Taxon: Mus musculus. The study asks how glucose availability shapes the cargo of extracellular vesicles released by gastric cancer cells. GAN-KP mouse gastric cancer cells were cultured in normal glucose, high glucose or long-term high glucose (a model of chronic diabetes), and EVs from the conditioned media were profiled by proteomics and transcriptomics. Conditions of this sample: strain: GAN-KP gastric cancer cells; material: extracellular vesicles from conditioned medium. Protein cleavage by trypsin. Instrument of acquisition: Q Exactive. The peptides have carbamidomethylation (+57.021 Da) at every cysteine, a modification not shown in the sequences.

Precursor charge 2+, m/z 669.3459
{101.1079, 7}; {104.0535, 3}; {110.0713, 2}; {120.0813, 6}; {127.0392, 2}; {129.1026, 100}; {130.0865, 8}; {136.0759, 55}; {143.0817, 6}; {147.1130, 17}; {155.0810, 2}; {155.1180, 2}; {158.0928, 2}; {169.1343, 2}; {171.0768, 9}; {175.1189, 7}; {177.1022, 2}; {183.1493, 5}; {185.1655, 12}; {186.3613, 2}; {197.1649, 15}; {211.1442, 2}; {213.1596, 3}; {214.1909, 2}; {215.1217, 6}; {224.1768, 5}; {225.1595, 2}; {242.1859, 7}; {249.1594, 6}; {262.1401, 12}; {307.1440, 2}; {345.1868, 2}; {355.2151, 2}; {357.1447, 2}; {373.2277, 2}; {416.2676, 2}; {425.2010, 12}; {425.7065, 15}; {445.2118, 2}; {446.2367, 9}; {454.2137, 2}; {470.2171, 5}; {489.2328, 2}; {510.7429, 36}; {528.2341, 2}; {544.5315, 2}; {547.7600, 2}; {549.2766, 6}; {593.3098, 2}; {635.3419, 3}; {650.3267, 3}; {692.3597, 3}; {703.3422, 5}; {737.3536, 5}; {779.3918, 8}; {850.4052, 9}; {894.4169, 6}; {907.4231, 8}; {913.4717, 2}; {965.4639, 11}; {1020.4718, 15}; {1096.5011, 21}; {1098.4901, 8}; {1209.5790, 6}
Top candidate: KIMADSGPIYDK (confidence 0.99)
Mass error: +5.6 ppm
Share of listed intensity explained: 57%
Backbone bonds with an ion: 10 of 11
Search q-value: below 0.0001
From protein: Thrombospondin-1 (Thbs1, P35441)
Protein positions: 1130-1141
Observed mass: 1336.677 Da
Marked peaks: 147.1130 is y1; 262.1401 is y2; 425.2010 is y3; 635.3419 is y5; 692.3597 is y6; 779.3918 is y7; 894.4169 is y8; 965.4639 is y9; 1096.5011 is y10; 1209.5790 is y11; 242.1859 is b2; 373.2277 is b3; 703.3422 is b7; 913.4717 is b9; 129.1026 is y1-18; 130.0865 is y1-17; 224.1768 is b2-18; 225.1595 is b2-17; 355.2151 is b3-18; 101.1079 is a1; 214.1909 is a2; 489.2328 is int. PIYD; 104.0535 is imm(M); 136.0759 is imm(Y)